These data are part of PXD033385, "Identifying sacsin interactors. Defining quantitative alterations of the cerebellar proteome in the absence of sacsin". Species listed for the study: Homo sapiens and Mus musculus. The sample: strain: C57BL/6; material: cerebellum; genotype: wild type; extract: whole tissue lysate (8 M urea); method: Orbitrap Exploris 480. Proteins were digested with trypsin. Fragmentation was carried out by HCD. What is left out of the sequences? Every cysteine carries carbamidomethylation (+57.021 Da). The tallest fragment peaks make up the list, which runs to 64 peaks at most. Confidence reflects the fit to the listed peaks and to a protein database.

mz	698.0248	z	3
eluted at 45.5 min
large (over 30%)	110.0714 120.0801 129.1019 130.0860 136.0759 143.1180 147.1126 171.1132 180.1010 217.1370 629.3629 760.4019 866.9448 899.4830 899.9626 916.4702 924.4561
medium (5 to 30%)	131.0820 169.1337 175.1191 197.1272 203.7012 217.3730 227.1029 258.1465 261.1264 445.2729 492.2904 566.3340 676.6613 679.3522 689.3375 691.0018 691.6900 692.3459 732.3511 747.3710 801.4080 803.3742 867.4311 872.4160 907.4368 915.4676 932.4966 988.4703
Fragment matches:
147.11,y1 +K
445.27,y4 +QAV
629.36,y6 +PS
760.40,y7 +M
801.41,y14²⁺
866.94,y15²⁺ +M
916.47,y16²⁺ +V
261.13,b2 +LM(ox)
732.35,b12²⁺
129.10,y1-H2O
130.09,y1-NH3
258.15,y5-NH3²⁺
197.13,b2-CH4SO
692.35,prec-NH3³⁺
Best candidate: LM(ox)VMVRQEESLMPSQAVK
Assignment confidence: 90%
Modified residues: oxidation on M2 | Calculated monoisotopic mass: 2091.0527 Da | Precursor error: -0.0 ppm | Share of listed intensity explained: 38% | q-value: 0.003 | Protein match: EH domain-containing protein 1 (Ehd1, Q9WVK4) | Position in protein: 393-410